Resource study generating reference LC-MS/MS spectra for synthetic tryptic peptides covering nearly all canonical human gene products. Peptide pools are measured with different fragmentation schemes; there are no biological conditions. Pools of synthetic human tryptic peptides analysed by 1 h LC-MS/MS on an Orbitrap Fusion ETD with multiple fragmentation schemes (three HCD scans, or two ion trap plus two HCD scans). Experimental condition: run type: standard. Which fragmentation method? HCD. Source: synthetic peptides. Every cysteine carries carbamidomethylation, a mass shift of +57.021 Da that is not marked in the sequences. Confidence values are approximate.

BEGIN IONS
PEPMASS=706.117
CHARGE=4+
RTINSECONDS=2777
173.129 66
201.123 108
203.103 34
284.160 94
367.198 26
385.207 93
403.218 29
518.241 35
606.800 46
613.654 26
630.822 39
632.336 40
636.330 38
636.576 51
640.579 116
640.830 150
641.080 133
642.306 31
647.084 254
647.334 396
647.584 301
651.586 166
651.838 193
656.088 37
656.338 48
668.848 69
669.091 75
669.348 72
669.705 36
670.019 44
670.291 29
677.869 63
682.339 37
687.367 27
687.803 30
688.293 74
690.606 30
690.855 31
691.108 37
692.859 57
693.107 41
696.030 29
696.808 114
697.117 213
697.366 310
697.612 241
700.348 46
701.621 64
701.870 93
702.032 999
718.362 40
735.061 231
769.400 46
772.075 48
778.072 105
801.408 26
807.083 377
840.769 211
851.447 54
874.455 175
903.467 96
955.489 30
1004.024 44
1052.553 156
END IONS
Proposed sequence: LSTTSEVPPAHGSALLTATFAHADSALR
P(correct): 99%
Mods: none
Molecular formula: C123H197N35O41
Calculated monoisotopic mass: 2820.4406 Da
Explained intensity: 48%
Bonds covered: 15 of 27
Measured neutral mass: 2820.439 Da
Assignments:
- a2, 173.13
- b2, 201.12
- int TT, 203.10
- b3-H2O, 284.16
- y7^2+, 385.21
- b4, 403.22
- y18^3+, 613.65
- y12^2+, 630.82
- y6, 632.34
- y26^4+, 656.09
- y26^4+ iso1, 656.34
- y13^2+, 687.37
- b7-H2O, 700.35
- precursor-H2O^4+, 701.62
- precursor-NH3^4+, 701.87
- y21^3+, 702.03
- b7, 718.36
- y22^3+, 735.06
- y7, 769.40
- y23^3+, 778.07
- y24^3+, 807.08
- y25^3+, 840.77
- y17^2+, 851.45
- y26^3+, 874.46
- y27^3+, 903.47
- y19^2+, 955.49
- y20^2+, 1004.02
- y21^2+, 1052.55